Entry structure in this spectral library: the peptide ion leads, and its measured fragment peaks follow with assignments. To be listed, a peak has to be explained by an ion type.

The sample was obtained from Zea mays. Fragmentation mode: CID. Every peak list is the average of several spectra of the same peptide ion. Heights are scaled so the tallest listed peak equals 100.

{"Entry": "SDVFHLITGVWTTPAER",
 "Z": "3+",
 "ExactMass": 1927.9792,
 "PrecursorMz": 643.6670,
 "ions": [[455.221, 8, "y4-17"], [472.244, 76, "y4"], [573.291, 71, "y5"], [586.254, 14, "b5"], [671.343, 9, "a6"], [674.336, 100, "y6"], [699.333, 22, "b6"], [812.414, 34, "b7"], [842.408, 6, "y7-18"], [860.413, 46, "y7"], [895.459, 5, "b8-18"], [970.485, 31, "b9"], [1069.551, 38, "b10"], [1117.557, 4, "y10"]]}
Estimated confidence: almost certain